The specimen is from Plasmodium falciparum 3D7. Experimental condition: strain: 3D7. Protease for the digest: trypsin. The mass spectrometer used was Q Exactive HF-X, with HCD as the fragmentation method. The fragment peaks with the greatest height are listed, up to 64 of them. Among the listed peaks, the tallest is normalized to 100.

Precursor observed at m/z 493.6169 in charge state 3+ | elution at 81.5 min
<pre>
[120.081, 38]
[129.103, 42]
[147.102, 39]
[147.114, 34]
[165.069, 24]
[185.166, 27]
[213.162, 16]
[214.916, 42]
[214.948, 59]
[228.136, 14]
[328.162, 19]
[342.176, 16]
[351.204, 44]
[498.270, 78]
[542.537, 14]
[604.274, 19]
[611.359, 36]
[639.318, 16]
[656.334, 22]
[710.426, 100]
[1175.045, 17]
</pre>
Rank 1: LNNVNTIVLFGFK
Confidence: confident
Mods: none | Calculated mass: 1477.8293 Da | Explained intensity: 70% | Bond coverage: 8 of 12 | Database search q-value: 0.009 | Protein: 40S ribosomal protein S24 (PF3D7_0519400, Q8I3R6) | Protein's organism: Plasmodium falciparum | Order not shown by the fragments: L1-N2, V4-T6, G11-F12
Fragment ions:
147.114 → y(1)
351.204 → y(3)
498.270 → y(4)
611.359 → y(5)
710.426 → y(6)
228.136 → b(2)
342.176 → b(3)
656.334 → b(6)
129.103 → y(1)-H2O
639.318 → b(6)-NH3
185.166 → internal IV-CO
213.162 → internal IV
328.162 → internal NNV
120.081 → imm F